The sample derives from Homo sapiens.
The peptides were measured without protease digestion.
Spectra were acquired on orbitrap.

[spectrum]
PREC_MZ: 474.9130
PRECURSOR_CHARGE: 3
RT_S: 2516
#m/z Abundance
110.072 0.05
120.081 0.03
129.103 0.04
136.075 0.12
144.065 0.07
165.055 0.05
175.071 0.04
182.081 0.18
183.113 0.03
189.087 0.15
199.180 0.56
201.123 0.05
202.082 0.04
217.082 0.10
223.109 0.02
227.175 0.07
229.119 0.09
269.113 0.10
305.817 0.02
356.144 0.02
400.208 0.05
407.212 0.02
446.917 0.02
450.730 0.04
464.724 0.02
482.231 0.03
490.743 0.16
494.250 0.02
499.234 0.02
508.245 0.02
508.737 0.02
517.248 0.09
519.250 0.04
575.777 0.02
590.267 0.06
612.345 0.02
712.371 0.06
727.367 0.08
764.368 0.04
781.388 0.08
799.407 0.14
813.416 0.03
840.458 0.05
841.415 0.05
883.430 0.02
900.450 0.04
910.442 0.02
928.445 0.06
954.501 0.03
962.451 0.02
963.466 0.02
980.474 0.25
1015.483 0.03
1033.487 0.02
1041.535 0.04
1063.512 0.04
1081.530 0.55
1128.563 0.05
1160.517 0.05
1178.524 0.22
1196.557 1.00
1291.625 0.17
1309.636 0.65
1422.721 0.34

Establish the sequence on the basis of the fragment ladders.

The neutral mass calculated from the precursor m/z 474.9130 and charge 3+ is 1421.717 Da.

y ladder, starting at 19.018 for water plus a proton, read from the C-terminus:
y1 182.081: +163.063 = Y
y2 269.113: +87.032 = S
y3 356.144: +87.031 = S
y? 883.430: +527.286 = a gap of unknown composition
y? 980.474: +97.044 = P
y? 1081.530: +101.056 = T
y? 1196.557: +115.027 = D
y? 1309.636: +113.079 = L/I
Remaining mass between the last y ion and MH+: 113.09 = L/I

So far the sequence reads LLDTP[527.286]SSY, with masses in place of the unread parts. L = Leu or Ile.

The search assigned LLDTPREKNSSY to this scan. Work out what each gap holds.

REKN weighs 527.282, for the gap of 527.286.
Peptide mass: 1421.715 Da (calculated).

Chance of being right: 99%
Fragment annotation:
y(1): 182.081
y(2): 269.113
y(3): 356.144
y(7): 883.430
y(8): 980.474
y(8)++: 490.743
y(9): 1081.530
y(10): 1196.557
y(11): 1309.636
b(2): 227.175
y(8)-NH3++: 482.231
y(9)-H2O: 1063.512
y(10)-NH3++: 590.267
y(11)-H2O: 1291.625
a(2): 199.180
p: 1422.721
internal SS: 175.071
internal DT-CO: 189.087
internal LD-CO: 201.123
internal NS: 202.082
internal DT: 217.082
internal LD: 229.119
internal PREKNS: 712.371
imm. Y: 136.075